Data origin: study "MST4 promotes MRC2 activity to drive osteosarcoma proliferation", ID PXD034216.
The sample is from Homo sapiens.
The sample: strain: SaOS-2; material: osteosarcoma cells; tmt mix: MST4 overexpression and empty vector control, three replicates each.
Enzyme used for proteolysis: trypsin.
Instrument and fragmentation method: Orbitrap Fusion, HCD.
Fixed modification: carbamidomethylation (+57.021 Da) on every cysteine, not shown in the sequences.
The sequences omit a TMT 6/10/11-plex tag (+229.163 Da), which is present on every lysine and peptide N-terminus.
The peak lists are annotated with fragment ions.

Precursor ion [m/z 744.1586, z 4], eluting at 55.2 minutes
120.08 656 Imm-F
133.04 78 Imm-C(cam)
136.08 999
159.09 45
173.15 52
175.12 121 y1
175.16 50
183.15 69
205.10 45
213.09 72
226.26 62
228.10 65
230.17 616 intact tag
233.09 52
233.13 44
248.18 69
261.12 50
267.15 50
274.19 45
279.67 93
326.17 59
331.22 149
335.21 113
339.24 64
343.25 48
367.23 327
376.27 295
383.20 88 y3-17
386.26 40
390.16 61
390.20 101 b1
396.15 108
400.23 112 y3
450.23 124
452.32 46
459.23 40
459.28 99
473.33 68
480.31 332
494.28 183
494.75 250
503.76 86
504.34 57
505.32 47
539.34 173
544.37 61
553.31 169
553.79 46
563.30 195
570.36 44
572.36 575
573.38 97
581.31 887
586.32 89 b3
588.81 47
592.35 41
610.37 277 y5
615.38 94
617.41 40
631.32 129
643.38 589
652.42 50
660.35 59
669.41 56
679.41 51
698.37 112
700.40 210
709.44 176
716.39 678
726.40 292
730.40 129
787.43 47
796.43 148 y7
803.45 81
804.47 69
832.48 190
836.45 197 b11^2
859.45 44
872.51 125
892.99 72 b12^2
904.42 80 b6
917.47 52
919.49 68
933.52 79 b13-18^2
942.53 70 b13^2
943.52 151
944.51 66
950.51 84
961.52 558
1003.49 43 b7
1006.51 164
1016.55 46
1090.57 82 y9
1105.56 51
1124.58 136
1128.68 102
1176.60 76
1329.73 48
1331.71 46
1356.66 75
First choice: CPVCTGVVKPDIVFFGEPLPQR
Probability: 99%
Other candidates: -
Mods: only the fixed ones
Molecular formula: C130[13C]8H219N31[15N]2O35S2
Precursor mass error: +1.0 ppm
Intensity explained: 20%
Bonds covered: 11 of 21
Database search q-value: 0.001
From protein: NAD-dependent protein deacetylase sirtuin-3, mitochondrial (SIRT3, Q9NTG7)
Species: Homo sapiens
Measured neutral mass: 2972.605 Da
Residues whose order the peaks leave open: P2-V3, C4-G6, V8-D11, G16-E17, P18-L19, P20-Q21